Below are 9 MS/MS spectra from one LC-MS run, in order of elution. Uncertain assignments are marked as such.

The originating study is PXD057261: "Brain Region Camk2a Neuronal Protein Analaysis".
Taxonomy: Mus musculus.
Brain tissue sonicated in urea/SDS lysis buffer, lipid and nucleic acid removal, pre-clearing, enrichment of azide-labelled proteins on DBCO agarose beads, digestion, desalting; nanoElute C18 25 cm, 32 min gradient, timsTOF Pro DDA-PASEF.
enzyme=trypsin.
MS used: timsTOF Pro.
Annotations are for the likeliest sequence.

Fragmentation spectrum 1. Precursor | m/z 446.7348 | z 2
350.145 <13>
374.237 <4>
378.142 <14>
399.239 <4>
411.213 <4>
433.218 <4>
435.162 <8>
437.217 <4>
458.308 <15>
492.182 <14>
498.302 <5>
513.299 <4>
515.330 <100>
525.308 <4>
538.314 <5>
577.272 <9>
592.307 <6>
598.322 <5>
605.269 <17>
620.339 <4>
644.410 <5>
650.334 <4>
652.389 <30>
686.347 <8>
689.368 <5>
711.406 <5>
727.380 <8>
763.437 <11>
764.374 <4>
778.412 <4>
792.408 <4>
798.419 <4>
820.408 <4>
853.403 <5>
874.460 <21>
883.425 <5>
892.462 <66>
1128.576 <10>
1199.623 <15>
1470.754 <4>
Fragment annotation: 350.145 (a3), 378.142 (b3), 435.162 (b4), 458.308 (y4), 492.182 (b5), 498.302 (y5-NH3), 515.330 (y5), 577.272 (a6), 605.269 (b6), 652.389 (y6), 892.462 (precursor)
Assignment: [Glu->pyro-Glu]-EEHGGLIR
Reliability: 70%

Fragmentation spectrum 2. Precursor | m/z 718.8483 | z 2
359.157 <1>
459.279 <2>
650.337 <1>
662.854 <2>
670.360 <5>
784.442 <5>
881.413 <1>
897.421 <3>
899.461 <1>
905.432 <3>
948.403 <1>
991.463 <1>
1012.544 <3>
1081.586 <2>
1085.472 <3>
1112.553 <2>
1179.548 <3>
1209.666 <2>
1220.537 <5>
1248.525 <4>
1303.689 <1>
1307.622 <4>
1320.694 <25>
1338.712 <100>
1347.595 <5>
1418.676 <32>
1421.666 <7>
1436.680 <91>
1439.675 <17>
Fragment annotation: 459.279 (y3), 784.442 (y6), 899.461 (y7), 1012.544 (y8), 1081.586 (y9-H3PO4), 1179.548 (y9), 1209.666 (y10-H3PO4), 1307.622 (y10), 1436.680 (precursor)
Assignment: EKS[Phospho]LDLPDRQR
Reliability: 90%

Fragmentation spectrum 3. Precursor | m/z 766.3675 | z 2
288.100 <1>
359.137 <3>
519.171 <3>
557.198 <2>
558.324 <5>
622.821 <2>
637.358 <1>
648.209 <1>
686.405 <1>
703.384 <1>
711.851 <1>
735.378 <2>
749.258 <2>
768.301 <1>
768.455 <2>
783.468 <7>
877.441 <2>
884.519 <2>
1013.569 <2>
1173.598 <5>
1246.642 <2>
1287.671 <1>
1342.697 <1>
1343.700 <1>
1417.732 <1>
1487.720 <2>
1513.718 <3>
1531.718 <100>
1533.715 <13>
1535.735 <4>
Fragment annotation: 288.100 (b2), 359.137 (b3), 519.171 (b4), 558.324 (y6), 622.821 (y12^2), 648.209 (b5), 749.258 (b6), 783.468 (y8), 884.519 (y9), 1013.569 (y10), 1173.598 (y11), 1343.700 (y13), 1531.718 (precursor)
Assignment: [Formyl]-C[Carbamidomethyl]VAC[Carbamidomethyl]ETPKPGTGVK
Reliability: 90%

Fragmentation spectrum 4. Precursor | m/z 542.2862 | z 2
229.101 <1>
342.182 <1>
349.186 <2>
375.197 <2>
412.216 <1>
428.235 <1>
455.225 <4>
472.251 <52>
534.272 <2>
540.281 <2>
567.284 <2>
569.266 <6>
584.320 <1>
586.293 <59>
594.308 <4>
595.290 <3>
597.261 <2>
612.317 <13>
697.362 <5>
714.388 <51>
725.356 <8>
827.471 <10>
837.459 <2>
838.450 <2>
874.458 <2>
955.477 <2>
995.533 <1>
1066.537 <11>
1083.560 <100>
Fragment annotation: 229.101 (a2), 342.182 (a3), 349.186 (y6-NH3^2), 375.197 (y3), 455.225 (b8^2), 472.251 (y4), 569.266 (y5-NH3), 584.320 (a5), 586.293 (y5), 594.308 (b5-H2O), 595.290 (b5-NH3), 612.317 (b5), 697.362 (y6-NH3), 714.388 (y6), 827.471 (y7), 1083.560 (precursor)
Assignment: C[Pyro-carbamidomethyl]LIKNPAER
Reliability: 75%

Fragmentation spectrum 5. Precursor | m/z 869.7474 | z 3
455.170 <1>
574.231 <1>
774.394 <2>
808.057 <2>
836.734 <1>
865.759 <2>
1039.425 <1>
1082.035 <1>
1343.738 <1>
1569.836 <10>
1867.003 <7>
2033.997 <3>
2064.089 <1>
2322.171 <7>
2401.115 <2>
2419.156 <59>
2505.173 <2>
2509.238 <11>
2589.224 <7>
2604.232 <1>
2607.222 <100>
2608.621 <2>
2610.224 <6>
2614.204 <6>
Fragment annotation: 574.231 (b5), 1343.738 (y12), 1569.836 (y14), 1867.003 (y17), 2033.997 (y18), 2064.089 (y19-H3PO4), 2401.115 (y21-H2O), 2419.156 (y21), 2607.222 (precursor)
Assignment: TSPC[Carbamidomethyl]QS[Phospho]PTVPEYSAPSLPIRPSR
Reliability: 70%
Alternatives: TS[Phospho]PC[Carbamidomethyl]QSPTVPEYSAPSLPIRPSR (5%)

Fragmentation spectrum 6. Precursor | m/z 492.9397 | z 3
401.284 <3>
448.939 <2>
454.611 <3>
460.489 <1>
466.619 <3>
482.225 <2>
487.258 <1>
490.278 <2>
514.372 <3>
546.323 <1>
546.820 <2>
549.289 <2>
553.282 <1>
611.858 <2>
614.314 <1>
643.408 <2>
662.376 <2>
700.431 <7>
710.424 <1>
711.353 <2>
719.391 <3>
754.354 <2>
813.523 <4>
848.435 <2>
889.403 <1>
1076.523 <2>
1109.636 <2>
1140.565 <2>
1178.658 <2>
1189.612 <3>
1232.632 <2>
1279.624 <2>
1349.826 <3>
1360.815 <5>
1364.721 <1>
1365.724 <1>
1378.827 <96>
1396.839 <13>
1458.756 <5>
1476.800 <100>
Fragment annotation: 401.284 (y3), 482.225 (b8^2), 487.258 (precursor-NH3^3), 514.372 (y4), 546.323 (b10-H3PO4^2), 643.408 (y5), 700.431 (y6), 813.523 (y7), 1076.523 (b9), 1189.612 (b10), 1476.800 (precursor)
Assignment: S[Phospho]RRPSLGELLLR
Reliability: 55%
Alternatives: SRRPS[Phospho]LGELLLR (35%)

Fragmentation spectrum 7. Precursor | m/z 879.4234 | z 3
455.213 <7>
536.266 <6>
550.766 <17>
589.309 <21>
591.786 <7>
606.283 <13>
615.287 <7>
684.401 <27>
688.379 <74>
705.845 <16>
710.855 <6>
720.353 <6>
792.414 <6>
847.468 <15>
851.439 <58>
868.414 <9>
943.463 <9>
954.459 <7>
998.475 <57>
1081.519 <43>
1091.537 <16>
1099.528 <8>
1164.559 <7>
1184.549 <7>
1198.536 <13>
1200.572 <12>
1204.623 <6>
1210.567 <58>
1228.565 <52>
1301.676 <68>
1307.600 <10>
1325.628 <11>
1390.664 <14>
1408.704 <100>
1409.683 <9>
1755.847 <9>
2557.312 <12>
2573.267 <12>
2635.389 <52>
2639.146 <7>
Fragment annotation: none made
Assignment: none found

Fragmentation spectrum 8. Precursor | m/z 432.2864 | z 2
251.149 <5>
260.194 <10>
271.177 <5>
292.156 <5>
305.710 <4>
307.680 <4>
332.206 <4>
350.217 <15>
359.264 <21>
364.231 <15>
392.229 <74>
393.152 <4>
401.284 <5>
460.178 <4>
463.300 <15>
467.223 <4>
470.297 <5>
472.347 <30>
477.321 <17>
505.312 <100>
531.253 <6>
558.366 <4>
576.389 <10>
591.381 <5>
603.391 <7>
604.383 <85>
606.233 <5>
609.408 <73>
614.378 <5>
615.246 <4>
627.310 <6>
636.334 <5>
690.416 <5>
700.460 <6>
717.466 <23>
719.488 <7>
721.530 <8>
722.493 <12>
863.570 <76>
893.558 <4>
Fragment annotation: 251.149 (int(LH)), 260.194 (y2), 350.217 (int(HIV)), 359.264 (y3), 364.231 (a3), 392.229 (b3), 463.300 (int(LHIV)), 472.347 (y4), 477.321 (a4), 505.312 (b4), 576.389 (a5), 604.383 (b5), 609.408 (y5), 717.466 (b6), 722.493 (y6), 863.570 (precursor)
Assignment: [Formyl]-ILHIVIK
Reliability: 85%

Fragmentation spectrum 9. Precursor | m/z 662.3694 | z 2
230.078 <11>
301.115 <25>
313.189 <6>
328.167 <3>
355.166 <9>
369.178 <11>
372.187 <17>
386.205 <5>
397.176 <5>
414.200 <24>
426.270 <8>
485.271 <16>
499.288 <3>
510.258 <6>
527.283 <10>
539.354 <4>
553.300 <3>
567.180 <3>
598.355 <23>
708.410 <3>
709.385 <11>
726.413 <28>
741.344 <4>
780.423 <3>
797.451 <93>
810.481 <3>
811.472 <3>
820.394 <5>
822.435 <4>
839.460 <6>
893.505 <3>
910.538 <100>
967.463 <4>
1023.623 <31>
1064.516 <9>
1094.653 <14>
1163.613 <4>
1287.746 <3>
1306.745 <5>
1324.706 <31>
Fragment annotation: 230.078 (b2), 301.115 (b3), 313.189 (int(LAQ)), 355.166 (y3-NH3), 372.187 (y3), 386.205 (a4), 397.176 (b4-NH3), 414.200 (b4), 426.270 (int(LLAQ)), 485.271 (y4), 499.288 (a5), 510.258 (b5-NH3), 527.283 (b5), 598.355 (y5), 708.410 (y6-H2O), 709.385 (y6-NH3), 726.413 (y6), 780.423 (y7-NH3), 797.451 (y7), 811.472 (a8), 822.435 (b8-NH3), 839.460 (b8), 893.505 (y8-NH3), 910.538 (y8), 1023.623 (y9), 1094.653 (y10)
Assignment: DNALLAQLIQD[Dehydrated]K
Reliability: 90%